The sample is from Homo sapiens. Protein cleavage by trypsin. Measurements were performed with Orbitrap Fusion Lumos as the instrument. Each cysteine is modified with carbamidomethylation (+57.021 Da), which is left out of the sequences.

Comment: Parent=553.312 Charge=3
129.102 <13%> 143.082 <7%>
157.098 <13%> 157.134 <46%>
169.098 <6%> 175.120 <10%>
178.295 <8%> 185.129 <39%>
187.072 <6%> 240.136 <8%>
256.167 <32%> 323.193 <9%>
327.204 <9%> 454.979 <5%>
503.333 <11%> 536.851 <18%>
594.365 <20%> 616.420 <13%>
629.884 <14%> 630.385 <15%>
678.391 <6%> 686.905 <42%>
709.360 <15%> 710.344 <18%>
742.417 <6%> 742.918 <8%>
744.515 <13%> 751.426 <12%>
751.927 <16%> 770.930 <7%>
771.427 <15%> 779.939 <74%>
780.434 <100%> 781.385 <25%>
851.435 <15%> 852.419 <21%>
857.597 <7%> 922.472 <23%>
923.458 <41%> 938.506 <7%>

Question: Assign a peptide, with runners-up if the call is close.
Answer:
  VGENADSQIKLSIKR [99%]

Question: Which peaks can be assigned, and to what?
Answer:
* 175.120 = y1
* 503.333 = y4
* 616.420 = y5
* 744.515 = y6
* 857.597 = y7
* 536.851 = y9²⁺
* 594.365 = y10²⁺
* 629.884 = y11²⁺
* 686.905 = y12²⁺
* 751.426 = y13²⁺
* 779.939 = y14²⁺
* 157.098 = b2
* 742.417 = b14²⁺
* 678.391 = y12-NH3²⁺
* 742.918 = y13-NH3²⁺
* 770.930 = y14-H2O²⁺
* 771.427 = y14-NH3²⁺
* 129.102 = a2
* 630.385 = y11²⁺ 13C
* 751.927 = y13²⁺ 13C
* 780.434 = y14²⁺ 13C
Likely co-fragmented peptide: ALAAAGYDVEK, charge 2, m/z 554.29; its peaks: b2 185.129, b3 256.167, b4 327.204, y6 710.344, y7 781.385, y8 852.419, y9 923.458